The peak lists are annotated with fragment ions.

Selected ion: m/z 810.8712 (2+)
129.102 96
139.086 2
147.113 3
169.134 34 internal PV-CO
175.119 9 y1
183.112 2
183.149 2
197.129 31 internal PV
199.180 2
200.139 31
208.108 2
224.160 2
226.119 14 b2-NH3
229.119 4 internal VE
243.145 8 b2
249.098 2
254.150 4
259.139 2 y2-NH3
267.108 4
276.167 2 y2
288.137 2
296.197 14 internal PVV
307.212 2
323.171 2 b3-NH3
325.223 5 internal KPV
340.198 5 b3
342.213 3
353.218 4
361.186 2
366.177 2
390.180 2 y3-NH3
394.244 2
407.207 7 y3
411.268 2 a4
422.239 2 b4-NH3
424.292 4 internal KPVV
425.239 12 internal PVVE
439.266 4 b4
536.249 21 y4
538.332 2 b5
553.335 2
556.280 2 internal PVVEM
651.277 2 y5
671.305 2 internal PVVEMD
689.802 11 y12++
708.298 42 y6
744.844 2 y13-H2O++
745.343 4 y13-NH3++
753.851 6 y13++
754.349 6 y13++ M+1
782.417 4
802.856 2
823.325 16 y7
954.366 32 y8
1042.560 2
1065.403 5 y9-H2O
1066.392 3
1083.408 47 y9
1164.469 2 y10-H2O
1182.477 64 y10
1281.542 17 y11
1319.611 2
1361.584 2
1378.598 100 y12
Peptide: [+43.0058]-AKPVVEMDGDEMTR (prob. 99%)
Molecular formula: C65H109N19O25S2 | Bonds covered: 13 of 13 | Protein: Isocitrate dehydrogenase [NADP], mitochondrial (IDH2, P48735) | Residues: 47-60 | Organism: Homo sapiens

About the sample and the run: Biological source: Homo sapiens. Experimental condition: clinical group: histologically normal; time: adult; material: monocytes; extract: basic reversed-phase peptide fractionation; method: basic reversed-phase fractionation, LTQ Orbitrap Elite; fraction: 15. Note that fragmentation was by HCD.